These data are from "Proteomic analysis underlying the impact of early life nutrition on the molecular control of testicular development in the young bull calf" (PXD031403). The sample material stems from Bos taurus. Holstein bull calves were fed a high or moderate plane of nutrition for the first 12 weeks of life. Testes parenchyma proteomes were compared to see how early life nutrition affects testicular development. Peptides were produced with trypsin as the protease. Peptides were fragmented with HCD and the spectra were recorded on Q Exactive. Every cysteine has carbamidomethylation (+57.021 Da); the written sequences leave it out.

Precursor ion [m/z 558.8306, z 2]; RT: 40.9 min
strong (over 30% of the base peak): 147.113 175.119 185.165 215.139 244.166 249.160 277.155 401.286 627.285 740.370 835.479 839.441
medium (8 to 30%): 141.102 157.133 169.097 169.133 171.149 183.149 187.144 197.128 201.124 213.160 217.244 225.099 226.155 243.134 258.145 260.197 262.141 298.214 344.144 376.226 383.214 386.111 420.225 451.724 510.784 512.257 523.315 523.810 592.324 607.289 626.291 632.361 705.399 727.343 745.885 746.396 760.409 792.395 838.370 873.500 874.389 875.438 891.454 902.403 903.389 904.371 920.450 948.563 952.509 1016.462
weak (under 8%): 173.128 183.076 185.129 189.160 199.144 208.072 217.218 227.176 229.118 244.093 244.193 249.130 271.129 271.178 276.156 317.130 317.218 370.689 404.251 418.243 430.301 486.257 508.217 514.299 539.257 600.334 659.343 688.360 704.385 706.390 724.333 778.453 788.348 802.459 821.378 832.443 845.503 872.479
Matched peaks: a2 (141.102); y1 (147.113); b2 (169.097); y2-H2O (226.155); y2 (244.166); y8(2+) (418.243); y10(2+) (523.315); b8 (760.409); y7 (778.453); y8 (835.479); a9 (845.503); b9 (873.500); y9 (948.563)
Best match: APIGGINHLPK 0.99
Modifications: none; Formula: C51H85N15O13; Monoisotopic mass: 1115.6451 Da; Precursor error: +1.4 ppm; Explained intensity: 17%; Bond coverage: 7 of 10; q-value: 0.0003; Stretches of unproven order: G5-H8